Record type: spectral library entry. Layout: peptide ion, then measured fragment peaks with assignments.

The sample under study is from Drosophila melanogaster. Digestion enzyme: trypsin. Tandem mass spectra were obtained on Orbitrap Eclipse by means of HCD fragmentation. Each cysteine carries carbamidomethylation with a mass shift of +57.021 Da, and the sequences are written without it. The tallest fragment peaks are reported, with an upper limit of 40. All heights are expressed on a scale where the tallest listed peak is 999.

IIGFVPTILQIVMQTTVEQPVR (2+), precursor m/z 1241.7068
pico 175.12 intens. 38 <y1>
pico 181.10 intens. 41 <internal PT-H2O>
pico 199.11 intens. 37 <internal PT>
pico 199.18 intens. 112 <a2>
pico 205.10 intens. 55 <internal GF>
pico 227.18 intens. 108 <b2>
pico 284.20 intens. 154 <b3>
pico 294.18 intens. 65 <internal PTI-H2O>
pico 304.17 intens. 162 <internal GFV>
pico 312.19 intens. 82 <internal PTI>
pico 318.18 intens. 135 <internal IGF>
pico 355.23 intens. 41 <internal ILQ>
pico 371.24 intens. 103 <y3>
pico 389.25 intens. 126
pico 403.27 intens. 198 <a4>
pico 417.25 intens. 185 <internal IGFV>
pico 425.28 intens. 81 <internal PTIL>
pico 431.26 intens. 105 <b4>
pico 499.30 intens. 108 <y4>
pico 502.34 intens. 61 <a5>
pico 530.33 intens. 49 <b5>
pico 553.33 intens. 115 <internal PTILQ>
pico 628.34 intens. 85 <y5>
pico 666.42 intens. 67 <internal PTILQI>
pico 727.41 intens. 37 <y6>
pico 765.48 intens. 51
pico 828.46 intens. 53 <y7>
pico 929.50 intens. 111 <y8>
pico 1057.56 intens. 118 <y9>
pico 1188.60 intens. 279 <y10>
pico 1287.67 intens. 394 <y11>
pico 1400.75 intens. 244 <y12>
pico 1511.79 intens. 35 <y13-NH3>
pico 1528.81 intens. 276 <y13>
pico 1641.89 intens. 377 <y14>
pico 1754.98 intens. 68 <y15>
pico 1856.02 intens. 45 <y16>
pico 1909.05 intens. 34
pico 1935.07 intens. 38 <y17-H2O>
pico 1953.08 intens. 999 <y17>
Confidence: 0.99

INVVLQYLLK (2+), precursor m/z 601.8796
pico 110.07 intens. 90
pico 120.08 intens. 391
pico 129.10 intens. 483 <y1-H2O>
pico 133.09 intens. 99
pico 136.08 intens. 455 <Y immonium>
pico 143.12 intens. 180
pico 147.11 intens. 160 <y1>
pico 159.09 intens. 98
pico 171.11 intens. 99
pico 173.09 intens. 191
pico 175.12 intens. 147
pico 183.11 intens. 174
pico 183.15 intens. 113
pico 185.16 intens. 95
pico 186.12 intens. 147 <internal NV-CO>
pico 187.14 intens. 105
pico 199.18 intens. 125
pico 200.14 intens. 438 <a2>
pico 211.11 intens. 150 <b2-NH3>
pico 214.12 intens. 94 <internal NV>
pico 228.13 intens. 999 <b2>
pico 242.15 intens. 162 <internal LQ>
pico 260.20 intens. 105 <y2>
pico 282.18 intens. 167
pico 323.22 intens. 102
pico 327.20 intens. 324 <b3>
pico 381.25 intens. 167
pico 405.21 intens. 172 <internal LQY>
pico 518.30 intens. 92 <internal LQYL>
pico 536.34 intens. 149 <y4>
pico 599.34 intens. 104
pico 647.37 intens. 88 <y5-NH3>
pico 664.40 intens. 157 <y5>
pico 777.49 intens. 671 <y6>
pico 789.45 intens. 141
pico 827.45 intens. 124
pico 876.55 intens. 626 <y7>
pico 975.62 intens. 432 <y8>
pico 990.51 intens. 188
pico 1089.67 intens. 220 <y9>
Confidence: 0.99